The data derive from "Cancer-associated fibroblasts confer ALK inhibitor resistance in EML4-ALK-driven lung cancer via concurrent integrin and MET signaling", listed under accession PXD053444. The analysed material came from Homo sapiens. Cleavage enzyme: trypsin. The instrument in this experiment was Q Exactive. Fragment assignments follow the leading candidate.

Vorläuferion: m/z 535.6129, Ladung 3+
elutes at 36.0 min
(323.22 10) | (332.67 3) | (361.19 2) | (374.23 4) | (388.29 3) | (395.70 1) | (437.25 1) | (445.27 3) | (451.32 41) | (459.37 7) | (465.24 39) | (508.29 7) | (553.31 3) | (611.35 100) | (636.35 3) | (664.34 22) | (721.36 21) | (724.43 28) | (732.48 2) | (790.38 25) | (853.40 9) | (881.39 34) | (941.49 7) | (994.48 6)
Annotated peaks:
| m/z | ion |
|---|---|
| 611.35 | y2 |
| 451.32 | y1 |
| 465.24 | b1 |
| 881.39 | b5 |
| 724.43 | y3 |
| 664.34 | b3 |
| 721.36 | b4 |
| 853.40 | a5 |
| 941.49 | y5 |
| 508.29 | a2 |
| 994.48 | b6 |
| 636.35 | a3 |
| 437.25 | a1 |
Call: [+304.2071]-C[+57.0215]AQGC[+57.0215]IC[+57.0215]K[+304.2071] (prob. 0.99)
Calculated monoisotopic mass: 1603.8130 Da
Mass error: +2.4 ppm
Share of listed intensity explained: 83%
Bonds covered: 6 of 7
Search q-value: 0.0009
Neutral mass: 1603.817 Da